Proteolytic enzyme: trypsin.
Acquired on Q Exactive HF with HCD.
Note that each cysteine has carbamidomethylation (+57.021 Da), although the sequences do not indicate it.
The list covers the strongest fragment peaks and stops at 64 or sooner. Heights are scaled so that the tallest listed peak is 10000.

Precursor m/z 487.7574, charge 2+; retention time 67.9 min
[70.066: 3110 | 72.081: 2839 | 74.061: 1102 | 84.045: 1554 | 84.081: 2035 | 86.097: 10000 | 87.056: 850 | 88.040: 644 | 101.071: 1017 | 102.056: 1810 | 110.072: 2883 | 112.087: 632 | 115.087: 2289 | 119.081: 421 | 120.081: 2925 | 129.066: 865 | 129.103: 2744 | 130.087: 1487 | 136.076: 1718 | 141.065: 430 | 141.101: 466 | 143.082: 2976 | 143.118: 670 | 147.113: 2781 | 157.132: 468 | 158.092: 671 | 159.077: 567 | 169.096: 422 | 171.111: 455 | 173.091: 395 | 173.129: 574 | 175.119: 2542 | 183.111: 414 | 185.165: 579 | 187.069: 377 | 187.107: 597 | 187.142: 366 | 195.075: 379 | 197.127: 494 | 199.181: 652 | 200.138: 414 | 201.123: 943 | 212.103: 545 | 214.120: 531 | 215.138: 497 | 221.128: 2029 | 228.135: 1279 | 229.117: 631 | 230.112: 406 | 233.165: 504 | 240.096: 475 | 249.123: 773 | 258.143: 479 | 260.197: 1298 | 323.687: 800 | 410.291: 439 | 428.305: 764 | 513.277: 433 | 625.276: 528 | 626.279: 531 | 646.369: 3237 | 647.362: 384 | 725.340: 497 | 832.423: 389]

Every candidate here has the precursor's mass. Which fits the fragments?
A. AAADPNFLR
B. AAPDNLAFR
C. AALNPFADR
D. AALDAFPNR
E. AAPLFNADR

A

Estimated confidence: 95%
Identified fragments:
* 70.066 = imm P
* 86.097 = imm L/I
* 87.056 = imm N
* 88.040 = imm D
* 112.087 = imm R-17
* 115.087 = a2
* 120.081 = imm F
* 143.082 = b2
* 158.092 = y1-17
* 175.119 = y1
* 214.120 = b3
* 323.687 = y5^2+
* 646.369 = y5